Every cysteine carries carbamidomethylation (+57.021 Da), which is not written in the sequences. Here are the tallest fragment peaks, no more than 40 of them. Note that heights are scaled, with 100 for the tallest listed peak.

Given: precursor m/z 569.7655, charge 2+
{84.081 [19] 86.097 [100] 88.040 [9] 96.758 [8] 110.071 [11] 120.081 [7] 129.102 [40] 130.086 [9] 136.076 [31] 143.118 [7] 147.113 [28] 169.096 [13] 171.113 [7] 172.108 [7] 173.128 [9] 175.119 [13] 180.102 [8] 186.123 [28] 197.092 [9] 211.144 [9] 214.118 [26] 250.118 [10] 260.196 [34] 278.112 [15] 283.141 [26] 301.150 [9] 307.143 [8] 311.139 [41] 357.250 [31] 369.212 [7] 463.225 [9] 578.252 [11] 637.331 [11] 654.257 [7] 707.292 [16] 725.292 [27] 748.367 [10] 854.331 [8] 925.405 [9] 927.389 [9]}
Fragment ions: 147.113 = y1 +K | 307.143 = y2 +C | 654.257 = y5 +MDT | 725.292 = y6 +A | 925.405 = y8 +SI | 214.118 = b2 +VN | 301.150 = b3 +S | 129.102 = y1-18 | 130.086 = y1-17 | 197.092 = b2-17 | 283.141 = b3-18 | 186.123 = a2 | 84.081 = K-17 immonium | 86.097 = L/I immonium | 88.040 = D immonium
ID: VNSIAMDTCK
Conf.: near certain, 99%
Other contenders: nothing close
PTMs: only the fixed ones
Molecular formula: C45H79N13O17S2
Precursor error: +0.5 ppm
Backbone bonds with an ion: 6 of 9
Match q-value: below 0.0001
From protein: C-CAP/cofactor C-like domain-containing protein (TRIADDRAFT_63338, B3S128)

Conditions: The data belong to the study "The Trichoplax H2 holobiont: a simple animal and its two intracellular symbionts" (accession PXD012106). The sample under study is from Trichoplax sp. H2. Sample details: material: whole animals. Digestion protease: trypsin. Instrument = Q Exactive; fragmentation = HCD.